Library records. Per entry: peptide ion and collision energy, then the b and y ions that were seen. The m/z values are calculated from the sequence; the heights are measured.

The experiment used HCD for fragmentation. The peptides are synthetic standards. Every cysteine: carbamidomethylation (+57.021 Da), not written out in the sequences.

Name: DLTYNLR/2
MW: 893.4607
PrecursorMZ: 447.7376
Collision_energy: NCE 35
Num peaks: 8
175.119 327 y1
229.118 211 b2
288.203 80 y2
330.166 20 b3
333.682 18 y5^2
402.246 294 y3
565.309 512 y4
666.357 999 y5

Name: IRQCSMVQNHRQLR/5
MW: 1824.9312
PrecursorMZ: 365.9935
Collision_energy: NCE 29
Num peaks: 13
175.119 337 y1
237.145 15 y5^3
270.192 124 b2
288.203 32 y2
350.869 84 y8^3
355.214 126 y5^2
398.251 104 b3
412.236 264 y6^2
416.262 37 y3
476.265 682 y7^2
525.799 999 y8^2
591.320 234 y9^2
634.836 146 y10^2

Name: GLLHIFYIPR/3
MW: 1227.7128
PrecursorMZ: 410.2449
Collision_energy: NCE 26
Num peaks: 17
136.589 39 y2^2
171.113 111 b2
175.119 189 y1
272.172 999 y2
274.663 8 y4^2
341.208 13 b6^2
385.256 218 y3
421.256 83 b4
473.269 304 y7^2
529.811 258 y8^2
534.340 102 b5
548.319 405 y4
681.408 194 b6
695.388 467 y5
808.472 580 y6
844.472 232 b7
945.531 18 y7

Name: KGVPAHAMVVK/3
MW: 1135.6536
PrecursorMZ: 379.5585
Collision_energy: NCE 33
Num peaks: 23
147.113 759 y1
173.128 48 y3^2
246.181 297 y2
285.192 88 b3
295.674 308 b6^2
331.193 802 b7^2
342.697 370 y6^2
345.250 80 y3
378.215 141 y7^2
382.245 50 b4
396.713 280 b8^2
426.742 999 y8^2
446.247 119 b9^2
453.282 348 b5
476.290 208 y4
504.787 74 y10^2
547.327 389 y5
661.378 81 b7
684.386 161 y6
755.423 112 y7
792.419 114 b8
852.476 202 y8
891.487 56 b9

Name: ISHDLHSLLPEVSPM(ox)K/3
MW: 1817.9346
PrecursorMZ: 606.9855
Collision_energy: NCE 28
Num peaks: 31
147.113 99 y1
201.123 83 b2
294.148 11 y2
338.182 60 b3
352.180 140 b6^2
391.201 184 y3
395.696 519 b7^2
402.202 887 y7^2
452.238 782 b8^2
453.209 48 b4
458.744 73 y8^2
478.233 102 y4
508.780 457 b9^2
557.306 31 b10^2
566.293 36 b5
577.301 140 y5
621.828 39 b11^2
671.362 20 b12^2
683.874 21 y12^2
703.352 94 b6
706.344 89 y6
714.878 23 b13^2
790.384 84 b7
803.397 999 y7
809.917 72 y14^2
853.433 96 y15^2
903.468 178 b8
916.481 79 y8
1016.552 218 b9
1029.565 19 y9
1116.597 23 y10

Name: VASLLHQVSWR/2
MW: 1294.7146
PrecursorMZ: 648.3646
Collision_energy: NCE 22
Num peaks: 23
171.113 84 b2
175.119 144 y1
258.145 122 b3
361.198 108 y2
371.229 169 b4
406.712 190 y6^2
448.230 300 y3
463.254 154 y7^2
484.313 225 b5
519.796 155 y8^2
547.299 227 y4
563.312 796 y9^2
598.830 322 y10^2
621.372 294 b6
675.357 462 y5
749.430 155 b7
812.416 999 y6
848.499 200 b8
925.500 327 y7
935.531 54 b9
1038.584 32 y8
1121.610 34 b10
1125.616 98 y9

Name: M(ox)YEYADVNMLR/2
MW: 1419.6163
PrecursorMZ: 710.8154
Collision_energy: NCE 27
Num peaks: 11
175.119 174 y1
311.106 554 b2
440.149 488 b3
533.286 160 y4
603.212 41 b4
632.355 147 y5
747.382 342 y6
818.419 581 y7
981.482 999 y8
1110.525 671 y9
1273.588 166 y10

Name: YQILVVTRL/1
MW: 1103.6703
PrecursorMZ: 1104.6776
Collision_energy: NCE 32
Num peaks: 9
292.129 760 b2
389.251 142 y3
405.213 999 b3
488.319 84 y4
518.297 732 b4
587.388 91 y5
617.366 478 b5
716.434 219 b6
973.583 442 b8

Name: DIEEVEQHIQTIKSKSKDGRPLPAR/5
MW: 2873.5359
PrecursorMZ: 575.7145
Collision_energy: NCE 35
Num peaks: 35
172.108 4 y3^2
175.119 262 y1
229.118 315 b2
246.156 7 y2
277.176 11 y5^2
343.209 34 y3
355.227 6 y6^2
358.161 75 b3
383.738 999 y7^2
408.911 8 y11^3
437.921 41 y12^3
441.251 42 y8^2
456.293 5 y4
480.620 58 y13^3
487.203 23 b4
505.299 24 y9^2
548.815 132 y10^2
551.997 35 y15^3
553.346 97 y5
594.683 44 y16^3
612.862 67 y11^2
632.378 62 y17^3
656.378 228 y12^2
678.064 153 y18^3
720.426 123 y13^2
720.750 31 y19^3
763.764 79 y20^3
766.468 21 y7
776.968 39 y14^2
796.787 52 y21^3
827.492 53 y15^2
839.801 10 y22^3
891.521 86 y16^2
948.063 43 y17^2
1016.592 19 y18^2

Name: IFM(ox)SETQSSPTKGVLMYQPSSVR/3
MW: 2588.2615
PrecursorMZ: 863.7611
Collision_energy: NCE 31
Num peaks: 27
175.119 229 y1
261.160 360 b2
273.156 44 y5^2
274.187 46 y2
337.185 51 y6^2
361.219 50 y3
408.195 255 b3
448.251 39 y4
545.304 999 y5
673.363 367 y6
755.366 121 b14^2
781.922 289 y14^2
825.438 171 y15^2
836.426 661 y7
868.954 168 y16^2
932.983 119 y17^2
967.467 518 y8
983.507 370 y18^2
1048.028 134 y19^2
1080.551 576 y9
1091.544 618 y20^2
1165.062 337 y21^2
1179.619 64 y10
1236.641 362 y11
1238.596 103 y22^2
1509.725 63 b14
1562.836 119 y14

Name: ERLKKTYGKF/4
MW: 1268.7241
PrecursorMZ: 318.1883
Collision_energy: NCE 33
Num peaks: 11
166.086 955 y1
286.151 842 b2
294.181 667 y2
328.216 378 b5^2
351.203 999 y3
378.740 195 b6^2
399.235 347 b3
488.782 136 b8^2
514.266 255 y4
527.330 793 b4
655.425 185 b5

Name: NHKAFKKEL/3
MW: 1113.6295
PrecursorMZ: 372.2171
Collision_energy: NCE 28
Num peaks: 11
132.102 451 y1
252.109 761 b2
380.204 238 b3
389.239 485 y3
427.753 402 b7^2
432.271 279 y7^2
451.241 240 b4
492.275 247 b8^2
500.801 999 y8^2
517.334 282 y4
735.440 199 y6

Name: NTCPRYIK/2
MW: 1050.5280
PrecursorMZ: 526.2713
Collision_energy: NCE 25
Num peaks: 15
147.113 479 y1
216.098 376 b2
260.197 61 y2
376.129 174 b3
396.677 97 b6^2
418.726 490 y6^2
423.260 20 y3
453.219 97 b7^2
469.250 683 y7^2
629.282 80 b5
676.414 999 y5
792.346 181 b6
836.445 842 y6
905.430 780 b7
937.492 65 y7